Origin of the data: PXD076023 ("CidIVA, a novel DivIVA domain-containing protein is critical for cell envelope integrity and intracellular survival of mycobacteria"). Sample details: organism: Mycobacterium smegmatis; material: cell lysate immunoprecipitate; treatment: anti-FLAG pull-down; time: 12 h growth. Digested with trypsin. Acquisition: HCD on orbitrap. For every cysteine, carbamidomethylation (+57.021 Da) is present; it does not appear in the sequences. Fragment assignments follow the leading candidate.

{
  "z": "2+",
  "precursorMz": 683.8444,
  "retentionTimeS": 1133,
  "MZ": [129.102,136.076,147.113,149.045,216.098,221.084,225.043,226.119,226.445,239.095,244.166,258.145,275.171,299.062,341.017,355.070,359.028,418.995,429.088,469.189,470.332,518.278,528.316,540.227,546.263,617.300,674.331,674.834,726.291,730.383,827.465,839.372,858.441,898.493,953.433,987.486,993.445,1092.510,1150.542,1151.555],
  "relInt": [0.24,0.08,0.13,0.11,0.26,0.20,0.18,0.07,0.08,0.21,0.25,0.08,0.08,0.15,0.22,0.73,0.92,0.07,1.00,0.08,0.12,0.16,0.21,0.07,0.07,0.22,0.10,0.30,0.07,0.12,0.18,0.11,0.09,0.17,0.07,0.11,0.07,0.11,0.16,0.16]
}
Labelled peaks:
- y(1) +K, 147.11
- y(2) +Q, 275.17
- y(5) +PGV, 528.32
- y(8) +GEL, 827.47
- y(9) +A, 898.49
- y(10)(2+) +H, 518.28
- b(4), 469.19
- b(5) +A, 540.23
- b(7) +GE, 726.29
- b(8) +L, 839.37
- b(10) +PG, 993.45
- b(11) +V, 1092.51
- y(1)-H2O, 129.10
- y(2)-NH3, 258.15
- p-H2O(2+), 674.83
Sequences that fit:
* EMAHAGELPGVQK (confidence 99%)
Mods: none; Precursor mass error: +2.3 ppm; Cleavages seen: 8 of 12; Stretches of unproven order: E1-A3, G6-E7, P9-G10